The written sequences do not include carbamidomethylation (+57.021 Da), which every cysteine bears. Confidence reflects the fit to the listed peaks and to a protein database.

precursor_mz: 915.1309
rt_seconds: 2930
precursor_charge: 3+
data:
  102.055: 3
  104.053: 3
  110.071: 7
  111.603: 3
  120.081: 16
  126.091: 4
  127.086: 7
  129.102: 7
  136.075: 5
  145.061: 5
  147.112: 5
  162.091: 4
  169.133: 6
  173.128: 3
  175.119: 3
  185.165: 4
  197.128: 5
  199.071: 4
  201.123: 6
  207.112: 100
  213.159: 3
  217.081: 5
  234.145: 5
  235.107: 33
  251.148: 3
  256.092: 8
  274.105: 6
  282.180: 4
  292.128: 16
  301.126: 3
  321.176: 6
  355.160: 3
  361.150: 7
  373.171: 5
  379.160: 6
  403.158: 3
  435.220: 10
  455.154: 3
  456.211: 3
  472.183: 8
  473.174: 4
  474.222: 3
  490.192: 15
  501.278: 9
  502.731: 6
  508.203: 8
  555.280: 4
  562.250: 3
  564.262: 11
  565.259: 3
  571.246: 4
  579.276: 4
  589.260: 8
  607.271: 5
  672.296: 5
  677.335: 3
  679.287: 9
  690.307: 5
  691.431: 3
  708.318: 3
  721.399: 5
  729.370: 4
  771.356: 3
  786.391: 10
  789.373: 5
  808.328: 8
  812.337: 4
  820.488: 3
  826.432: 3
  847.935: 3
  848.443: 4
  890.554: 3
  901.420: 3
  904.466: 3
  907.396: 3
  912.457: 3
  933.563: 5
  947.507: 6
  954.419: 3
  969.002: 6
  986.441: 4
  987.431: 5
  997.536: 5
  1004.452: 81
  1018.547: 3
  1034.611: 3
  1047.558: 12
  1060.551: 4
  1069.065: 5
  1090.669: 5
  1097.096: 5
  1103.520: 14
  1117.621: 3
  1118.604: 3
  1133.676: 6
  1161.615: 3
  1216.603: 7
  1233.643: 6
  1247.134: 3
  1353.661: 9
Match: SFGSEVTVIEGLK(carb)HLVPVEDENSSK
Match confidence: 90%
Molecular formula: C119H191N31O43; Monoisotopic mass: 2742.3712 Da; Matched intensity: 72%; Bond coverage: 21 of 24; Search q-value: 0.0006; From protein: Dihydrolipoyl dehydrogenase (pdhL, Q9S2Q6); Species: Streptomyces coelicolor; Measured neutral mass: 2742.371 Da
What each peak is: 147.112 = y1 | 234.145 = y2 | 321.176 = y3 | 435.220 = y4 | 564.262 = y5 | 679.287 = y6 | 808.328 = y7 | 907.396 = y8 | 1004.452 = y9 | 502.731 = y9++ | 1103.520 = y10 | 1216.603 = y11 | 1353.661 = y12 | 677.335 = y12++ | 847.935 = y15++ | 912.457 = y16++ | 969.002 = y17++ | 1069.065 = y19++ | 235.107 = b2 | 292.128 = b3 | 379.160 = b4 | 508.203 = b5 | 607.271 = b6 | 708.318 = b7 | 129.102 = y1-H2O | 986.441 = y9-H2O | 987.431 = y9-NH3 | 1060.551 = y19-NH3++ | 361.150 = b4-H2O | 490.192 = b5-H2O | 589.260 = b6-H2O | 690.307 = b7-H2O | 789.373 = b8-H2O | 207.112 = a2 | 579.276 = a6 | 145.061 = internal GS | 169.133 = internal VP-CO | 173.128 = internal VT-CO | 185.165 = internal VI-CO | 197.128 = internal VP | 199.071 = internal SE-H2O | 201.123 = internal VT | 213.159 = internal VI | 217.081 = internal SE | 251.148 = internal HL | 256.092 = internal GSE-H2O | 274.105 = internal GSE | 373.171 = internal GSEV | 102.055 = imm E | 110.071 = imm H | 120.081 = imm F | 848.443 = y15++ 13C

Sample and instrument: Material from Streptomyces coelicolor was analysed. Sample details: strain: M145; material: mycelium cells; medium: TSB with 50 mM glucose; time: log phase, 2 days. Proteolysis was carried out with trypsin. Fragmentation by HCD; spectra measured on Q Exactive HF-X.